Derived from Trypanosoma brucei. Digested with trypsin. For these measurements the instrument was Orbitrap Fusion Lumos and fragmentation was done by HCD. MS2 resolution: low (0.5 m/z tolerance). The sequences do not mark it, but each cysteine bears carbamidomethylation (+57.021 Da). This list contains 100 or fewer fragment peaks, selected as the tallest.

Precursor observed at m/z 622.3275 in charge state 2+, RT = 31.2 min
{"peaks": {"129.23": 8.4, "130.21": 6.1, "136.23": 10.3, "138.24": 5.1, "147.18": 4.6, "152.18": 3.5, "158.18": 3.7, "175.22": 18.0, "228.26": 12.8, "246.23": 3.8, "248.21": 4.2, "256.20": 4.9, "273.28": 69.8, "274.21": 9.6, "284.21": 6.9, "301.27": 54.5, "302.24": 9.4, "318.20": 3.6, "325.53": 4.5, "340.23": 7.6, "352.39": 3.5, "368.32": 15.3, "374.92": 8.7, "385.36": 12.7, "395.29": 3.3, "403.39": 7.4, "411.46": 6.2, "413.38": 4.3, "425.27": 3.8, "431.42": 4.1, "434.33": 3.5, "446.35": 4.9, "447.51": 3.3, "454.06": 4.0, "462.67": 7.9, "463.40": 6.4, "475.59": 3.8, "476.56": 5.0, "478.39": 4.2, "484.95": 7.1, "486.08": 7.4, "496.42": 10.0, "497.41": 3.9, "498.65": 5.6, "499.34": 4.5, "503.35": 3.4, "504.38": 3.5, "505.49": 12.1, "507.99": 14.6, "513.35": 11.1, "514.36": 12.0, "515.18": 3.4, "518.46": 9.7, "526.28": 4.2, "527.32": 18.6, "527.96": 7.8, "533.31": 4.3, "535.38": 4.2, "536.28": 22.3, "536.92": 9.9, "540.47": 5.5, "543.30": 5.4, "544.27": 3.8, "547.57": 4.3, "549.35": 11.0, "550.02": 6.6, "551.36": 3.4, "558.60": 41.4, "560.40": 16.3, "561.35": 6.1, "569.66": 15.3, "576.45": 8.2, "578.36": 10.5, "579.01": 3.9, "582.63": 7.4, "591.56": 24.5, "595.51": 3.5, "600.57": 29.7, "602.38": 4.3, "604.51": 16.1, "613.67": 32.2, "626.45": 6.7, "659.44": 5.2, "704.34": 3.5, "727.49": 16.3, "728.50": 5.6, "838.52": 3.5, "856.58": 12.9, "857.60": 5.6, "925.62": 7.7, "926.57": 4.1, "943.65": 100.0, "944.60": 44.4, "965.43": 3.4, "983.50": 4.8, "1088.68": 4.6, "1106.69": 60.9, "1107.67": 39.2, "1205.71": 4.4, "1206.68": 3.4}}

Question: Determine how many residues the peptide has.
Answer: 10 amino acid residues.

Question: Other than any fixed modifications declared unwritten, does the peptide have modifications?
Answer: None.

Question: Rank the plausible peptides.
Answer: HYSETIQPLR
Estimated probability: 99%

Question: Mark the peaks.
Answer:
- 136.23: imm(Y)
- 158.18: y1-NH3
- 175.22: y1
- 273.28: a2
- 301.27: b2
- 368.32: y3-NH3
- 385.36: y3
- 496.42: y4-NH3
- 497.41: y4-NH3 13C
- 499.34: b4-H2O
- 513.35: y4
- 613.67: p-H2O(2+)
- 626.45: y5
- 727.49: y6
- 728.50: y6 13C
- 838.52: y7-H2O
- 856.58: y7
- 857.60: y7 13C
- 925.62: y8-H2O
- 943.65: y8
- 944.60: y8 13C
- 1088.68: y9-H2O
- 1106.69: y9
- 1107.67: y9 13C

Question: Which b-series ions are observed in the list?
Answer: b2.

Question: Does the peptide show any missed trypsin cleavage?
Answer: There are none.